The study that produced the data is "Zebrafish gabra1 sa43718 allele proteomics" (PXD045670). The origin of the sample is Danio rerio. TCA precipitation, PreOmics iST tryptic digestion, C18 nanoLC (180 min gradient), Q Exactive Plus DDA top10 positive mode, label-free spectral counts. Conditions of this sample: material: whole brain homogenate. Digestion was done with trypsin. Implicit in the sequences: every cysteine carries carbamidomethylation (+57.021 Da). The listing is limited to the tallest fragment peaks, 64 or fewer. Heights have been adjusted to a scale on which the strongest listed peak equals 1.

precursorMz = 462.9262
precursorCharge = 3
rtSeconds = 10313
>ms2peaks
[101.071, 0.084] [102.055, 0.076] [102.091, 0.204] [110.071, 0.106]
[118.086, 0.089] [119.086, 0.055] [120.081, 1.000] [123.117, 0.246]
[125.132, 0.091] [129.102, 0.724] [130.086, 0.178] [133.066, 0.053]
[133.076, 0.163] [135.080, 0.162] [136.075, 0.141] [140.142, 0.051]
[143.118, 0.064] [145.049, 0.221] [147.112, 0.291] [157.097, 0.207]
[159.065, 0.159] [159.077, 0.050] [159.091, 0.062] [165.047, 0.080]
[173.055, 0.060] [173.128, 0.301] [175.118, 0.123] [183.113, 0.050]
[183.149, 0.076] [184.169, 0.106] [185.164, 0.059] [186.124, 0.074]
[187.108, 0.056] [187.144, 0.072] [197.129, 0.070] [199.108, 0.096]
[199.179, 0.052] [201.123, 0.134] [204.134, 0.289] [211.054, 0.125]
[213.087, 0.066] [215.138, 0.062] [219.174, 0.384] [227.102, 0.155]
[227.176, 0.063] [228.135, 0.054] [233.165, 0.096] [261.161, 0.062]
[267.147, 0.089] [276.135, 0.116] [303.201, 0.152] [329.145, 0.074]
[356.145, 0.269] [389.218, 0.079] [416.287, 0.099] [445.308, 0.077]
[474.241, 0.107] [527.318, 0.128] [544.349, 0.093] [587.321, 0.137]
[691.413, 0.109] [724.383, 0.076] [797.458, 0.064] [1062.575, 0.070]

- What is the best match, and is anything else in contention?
  GVAPEEIFQLVGK - near certain

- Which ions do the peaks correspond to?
  101.07 immonium Q, 102.06 immonium E, 120.08 immonium F, 129.10 a2, 130.09 y1-NH3, 147.11 y1, 157.10 b2, 186.12 y2-H2O, 187.11 y2-NH3, 204.13 y2, 228.14 b3, 303.20 y3, 356.15 internal PEE, 389.22 internal IFQ, 416.29 y4, 527.32 y5-NH3, 544.35 y5, 691.41 y6, 1062.58 y9

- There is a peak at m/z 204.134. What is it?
  The signal at m/z 204.134 is annotated y2: the last 2 residues (GK), charge 1+.

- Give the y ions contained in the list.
  y1, y2, y3, y4, y5, y6 and y9.

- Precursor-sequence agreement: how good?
  The computed m/z is 462.9258; the error is therefore +0.9 ppm.

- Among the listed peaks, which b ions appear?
  b2 and b3.